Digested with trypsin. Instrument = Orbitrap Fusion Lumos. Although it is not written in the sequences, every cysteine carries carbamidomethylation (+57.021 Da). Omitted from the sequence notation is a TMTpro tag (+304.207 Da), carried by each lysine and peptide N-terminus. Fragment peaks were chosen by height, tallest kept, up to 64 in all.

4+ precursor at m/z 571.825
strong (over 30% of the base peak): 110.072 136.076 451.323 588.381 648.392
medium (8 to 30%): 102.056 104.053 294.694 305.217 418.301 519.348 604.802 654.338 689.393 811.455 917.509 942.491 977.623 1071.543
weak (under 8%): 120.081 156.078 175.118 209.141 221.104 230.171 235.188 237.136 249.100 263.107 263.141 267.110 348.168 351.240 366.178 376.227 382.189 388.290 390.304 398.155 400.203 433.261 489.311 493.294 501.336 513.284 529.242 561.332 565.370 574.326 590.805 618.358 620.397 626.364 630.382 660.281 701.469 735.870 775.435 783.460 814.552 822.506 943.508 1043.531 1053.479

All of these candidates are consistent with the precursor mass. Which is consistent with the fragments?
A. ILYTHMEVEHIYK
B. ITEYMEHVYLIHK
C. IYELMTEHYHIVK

Choose B, ITEYMEHVYLIHK. How many b and y ions match? 2 for A, 17 for B and 2 for C.

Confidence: 99%
Identified fragments:
102.056 E immonium
104.053 M immonium
110.072 H immonium
136.076 Y immonium
209.141 internal-HV-CO
237.136 internal-HV
249.100 internal-EH-H2O
263.141 internal-VY
267.110 internal-EH
294.694 y2^2
305.217 tag ion
348.168 internal-EHV-H2O
351.240 y3^2
366.178 internal-EHV
376.227 internal-VYL
390.304 a1
418.301 b1
451.323 y1
489.311 y5^2
501.336 b2-H2O
513.284 internal-HVYL
519.348 b2
529.242 internal-EHVY
588.381 y2
604.802 b7^2
620.397 a3
630.382 b3-H2O
648.392 b3
654.338 b8^2
701.469 y3
735.870 b9^2
783.460 a4
811.455 b4
814.552 y4
942.491 b5
977.623 y5
1071.543 b6